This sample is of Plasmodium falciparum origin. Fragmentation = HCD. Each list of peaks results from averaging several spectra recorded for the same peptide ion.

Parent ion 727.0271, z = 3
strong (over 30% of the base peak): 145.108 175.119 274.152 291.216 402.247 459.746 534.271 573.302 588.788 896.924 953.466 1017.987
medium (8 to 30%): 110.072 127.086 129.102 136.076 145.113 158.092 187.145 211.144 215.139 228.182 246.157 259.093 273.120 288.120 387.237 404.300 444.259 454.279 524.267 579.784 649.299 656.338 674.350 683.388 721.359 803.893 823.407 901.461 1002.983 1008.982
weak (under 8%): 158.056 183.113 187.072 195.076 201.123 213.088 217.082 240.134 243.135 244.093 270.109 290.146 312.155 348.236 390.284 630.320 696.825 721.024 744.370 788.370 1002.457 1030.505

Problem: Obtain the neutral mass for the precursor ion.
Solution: It comes to 2178.059 Da, via (m/z − 1.00728) × 3.

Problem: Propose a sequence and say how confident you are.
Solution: [iTRAQ4plex]-ELGETLTDEELRDMIDR
Confidence in the match: 99%
Runners-up: none

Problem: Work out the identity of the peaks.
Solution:
* 175.119 = y1
* 290.146 = y2
* 534.271 = y4
* 649.299 = y5
* 459.746 = y7^2
* 524.267 = y8^2
* 588.788 = y9^2
* 696.825 = y11^2
* 803.893 = y13^2
* 896.924 = y15^2
* 953.466 = y16^2
* 274.152 = b1
* 387.237 = b2
* 444.259 = b3
* 573.302 = b4
* 674.350 = b5
* 823.407 = b13^2
* 1002.983 = b16^2
* 158.092 = y1-NH3
* 273.120 = y2-NH3
* 788.370 = y6-NH3
* 901.461 = y7-NH3
* 1030.505 = y8-NH3
* 579.784 = y9-H2O^2
* 656.338 = b5-H2O
* 246.157 = a1
* 721.024 = prec-H2O^3
* 721.359 = prec-NH3^3
* 187.072 = int. GE
* 187.145 = int. TL-CO
* 215.139 = int. TL
* 217.082 = int. TD
* 243.135 = int. EL
* 259.093 = int. EE
* 270.109 = int. GET-H2O
* 288.120 = int. GET
* 145.108 = tag ion

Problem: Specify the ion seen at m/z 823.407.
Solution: The signal at m/z 823.407 corresponds to b13^2, namely the first 13 residues (ELGETLTDEELRD), charge 2+.

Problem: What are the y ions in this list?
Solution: y1, y2, y4, y5, y7, y8, y9, y11, y13, y15 and y16.

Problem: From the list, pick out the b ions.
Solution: b1, b2, b3, b4, b5, b13 and b16.